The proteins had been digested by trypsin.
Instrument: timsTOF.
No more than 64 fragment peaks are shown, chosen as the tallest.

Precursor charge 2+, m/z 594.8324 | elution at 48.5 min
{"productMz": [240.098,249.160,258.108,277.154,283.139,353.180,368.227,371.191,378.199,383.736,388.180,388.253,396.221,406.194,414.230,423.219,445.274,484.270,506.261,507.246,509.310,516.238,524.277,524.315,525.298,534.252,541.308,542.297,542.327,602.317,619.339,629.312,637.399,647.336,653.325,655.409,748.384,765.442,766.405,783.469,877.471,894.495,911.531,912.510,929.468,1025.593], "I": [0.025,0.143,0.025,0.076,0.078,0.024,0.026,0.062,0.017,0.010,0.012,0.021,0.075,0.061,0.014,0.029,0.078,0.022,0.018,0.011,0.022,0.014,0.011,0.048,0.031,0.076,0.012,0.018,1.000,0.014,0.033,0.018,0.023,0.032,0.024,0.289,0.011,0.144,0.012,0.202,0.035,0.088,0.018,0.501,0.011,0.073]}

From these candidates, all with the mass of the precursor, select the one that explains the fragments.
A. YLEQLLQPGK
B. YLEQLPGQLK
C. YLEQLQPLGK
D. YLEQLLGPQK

YLEQLPGQLK, labeled B. The matched b and y ions number 9 for A, 12 for B, 9 for C and 9 for D.

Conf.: confident
What each peak is: {"internal-EQ-H2O": 240.098, "a2": 249.160, "internal-EQ": 258.108, "b2": 277.154, "internal-PGQ": 283.139, "internal-LEQ-H2O": 353.180, "internal-LEQ": 371.191, "a3": 378.199, "b3-H2O": 388.180, "y3": 388.253, "internal-QLPG": 396.221, "b3": 406.194, "y4": 445.274, "a4": 506.261, "b4-H2O": 516.238, "y5-NH3": 525.298, "b4": 534.252, "y5": 542.327, "a5": 619.339, "b5": 647.336, "y6": 655.409, "y7": 783.469, "y8-H2O": 894.495, "y8": 912.510, "b8": 929.468, "y9": 1025.593}